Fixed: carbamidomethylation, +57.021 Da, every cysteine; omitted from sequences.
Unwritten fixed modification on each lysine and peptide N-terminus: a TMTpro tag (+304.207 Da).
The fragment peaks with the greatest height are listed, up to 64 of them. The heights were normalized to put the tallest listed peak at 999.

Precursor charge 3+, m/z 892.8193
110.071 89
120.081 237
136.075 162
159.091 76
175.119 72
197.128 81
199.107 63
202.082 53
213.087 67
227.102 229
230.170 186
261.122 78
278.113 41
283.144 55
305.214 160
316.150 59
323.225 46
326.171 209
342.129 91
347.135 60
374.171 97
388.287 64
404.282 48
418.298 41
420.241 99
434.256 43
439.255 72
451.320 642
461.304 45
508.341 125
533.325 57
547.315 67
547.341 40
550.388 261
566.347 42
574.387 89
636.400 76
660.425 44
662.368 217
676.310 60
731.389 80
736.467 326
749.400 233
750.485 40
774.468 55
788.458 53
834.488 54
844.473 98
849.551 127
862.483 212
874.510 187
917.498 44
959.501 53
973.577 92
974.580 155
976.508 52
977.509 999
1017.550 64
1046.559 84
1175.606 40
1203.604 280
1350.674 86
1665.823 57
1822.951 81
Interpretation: DLESIDPEFYNSLIWVK
P(correct): 98%
Other possibilities: none in contention
Mods: only the fixed ones | Calculated monoisotopic mass: 2675.4344 Da | Bond coverage: 12 of 16 | Source protein: E3 ubiquitin-protein ligase Itchy (Itch, Q8C863) | Order not fixed by the main ion series: P7-E8, Y10-L13
What each peak is:
110.071 89 n/a
120.081 237 Imm-F
136.075 162 Imm-Y
159.091 76 Imm-W
175.119 72 n/a
197.128 81 n/a
199.107 63 int(PE-CO)
202.082 53 int(NS)
213.087 67 int(DP)
227.102 229 int(PE)
230.170 186 n/a
261.122 78 n/a
278.113 41 int(YN)
283.144 55 n/a
305.214 160 intact tag
316.150 59 int(SID)
323.225 46 n/a
326.171 209 int(IDP)
342.129 91 int(DPE)
347.135 60 n/a
374.171 97 int(PEF)
388.287 64 n/a
404.282 48 n/a
418.298 41 n/a
420.241 99 b1
434.256 43 n/a
439.255 72 n/a
451.320 642 y1
461.304 45 n/a
508.341 125 n/a
533.325 57 b2
547.315 67 n/a
547.341 40 n/a
550.388 261 y2
566.347 42 n/a
574.387 89 n/a
636.400 76 n/a
660.425 44 n/a
662.368 217 b3
676.310 60 n/a
731.389 80 b4-H2O
736.467 326 y3
749.400 233 b4
750.485 40 n/a
774.468 55 n/a
788.458 53 n/a
834.488 54 a5
844.473 98 b5-H2O
849.551 127 y4
862.483 212 b5
874.510 187 n/a
917.498 44 n/a
959.501 53 b6-H2O
973.577 92 n/a
974.580 155 n/a
976.508 52 n/a
977.509 999 b6
1017.550 64 n/a
1046.559 84 n/a
1175.606 40 a8
1203.604 280 b8
1350.674 86 b9
1665.823 57 n/a
1822.951 81 n/a

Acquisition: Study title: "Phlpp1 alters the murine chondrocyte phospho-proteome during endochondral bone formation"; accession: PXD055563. The sample analysed here came from Mus musculus. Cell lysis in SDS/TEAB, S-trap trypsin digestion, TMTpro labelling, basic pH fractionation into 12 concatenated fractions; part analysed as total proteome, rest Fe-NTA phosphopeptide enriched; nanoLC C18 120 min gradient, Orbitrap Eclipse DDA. Recorded for this sample: material: chondrocytes; extract: total protein (unenriched); fraction: 06. The digest was prepared with trypsin.